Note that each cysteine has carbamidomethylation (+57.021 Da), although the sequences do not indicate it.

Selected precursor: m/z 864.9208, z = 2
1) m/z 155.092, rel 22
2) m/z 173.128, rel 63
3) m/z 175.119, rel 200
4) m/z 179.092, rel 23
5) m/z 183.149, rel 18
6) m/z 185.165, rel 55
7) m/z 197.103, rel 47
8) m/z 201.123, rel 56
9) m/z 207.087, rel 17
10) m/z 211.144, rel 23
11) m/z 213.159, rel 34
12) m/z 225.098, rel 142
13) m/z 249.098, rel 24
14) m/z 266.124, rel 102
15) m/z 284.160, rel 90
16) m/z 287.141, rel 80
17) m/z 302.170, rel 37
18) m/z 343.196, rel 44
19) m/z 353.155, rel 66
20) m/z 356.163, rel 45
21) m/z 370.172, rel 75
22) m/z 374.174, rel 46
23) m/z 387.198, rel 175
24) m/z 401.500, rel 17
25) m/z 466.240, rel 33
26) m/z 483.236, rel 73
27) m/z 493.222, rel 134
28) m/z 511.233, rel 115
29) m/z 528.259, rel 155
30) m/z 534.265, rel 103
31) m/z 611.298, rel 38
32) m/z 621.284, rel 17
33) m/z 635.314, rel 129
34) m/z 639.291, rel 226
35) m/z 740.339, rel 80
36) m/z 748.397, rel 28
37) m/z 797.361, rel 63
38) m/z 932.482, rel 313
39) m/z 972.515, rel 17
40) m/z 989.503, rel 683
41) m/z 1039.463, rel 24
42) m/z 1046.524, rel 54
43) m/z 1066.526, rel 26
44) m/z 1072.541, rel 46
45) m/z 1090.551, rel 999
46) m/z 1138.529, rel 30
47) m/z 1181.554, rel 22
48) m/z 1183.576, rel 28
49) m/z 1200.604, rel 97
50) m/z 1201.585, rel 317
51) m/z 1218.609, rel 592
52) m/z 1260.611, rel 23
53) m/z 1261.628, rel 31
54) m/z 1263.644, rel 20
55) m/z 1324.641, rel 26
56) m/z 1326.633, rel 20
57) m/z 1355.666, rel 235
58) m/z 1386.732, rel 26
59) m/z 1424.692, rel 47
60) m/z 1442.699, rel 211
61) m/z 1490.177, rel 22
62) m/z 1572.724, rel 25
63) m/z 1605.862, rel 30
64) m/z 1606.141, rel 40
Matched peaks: 173.128 = int. IS-CO, 175.119 = y1, 197.103 = int. SH-CO, 201.123 = int. IS, 207.087 = int. SH-H2O, 225.098 = int. SH, 266.124 = int. HQ, 284.160 = int. SIT-H2O, 287.141 = b2, 302.170 = int. SIT, 353.155 = int. SHQ, 356.163 = b3-H2O, 370.172 = y3-NH3, 374.174 = b3, 387.198 = y3, 466.240 = int. ISHQ, 483.236 = a4, 493.222 = b4-H2O, 511.233 = b4, 534.265 = y4, 611.298 = a5, 621.284 = b5-H2O, 635.314 = y5, 639.291 = b5, 740.339 = b6, 748.397 = y6, 797.361 = b7, 932.482 = y8, 989.503 = y9, 1072.541 = y10-H2O, 1090.551 = y10, 1200.604 = y11-H2O, 1201.585 = y11-NH3, 1218.609 = y11, 1324.641 = b12-H2O, 1355.666 = y12, 1424.692 = y13-H2O, 1442.699 = y13
Proposed peptide: [Acetyl]-MISHQTGPSITFPDR 0.99
Explained intensity: 87%
Cleavages seen: 11 of 14
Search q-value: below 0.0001
Residues the ladder does not order: M1-I2, P8-S9, P13-D14

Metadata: Derived from Schistosoma mansoni. Recorded for this sample: material: esophageal fragment of adult worm; time: adult, 45 days after mouse infection. Proteolysis was carried out with trypsin. What were the spectra measured on? Q Exactive HF.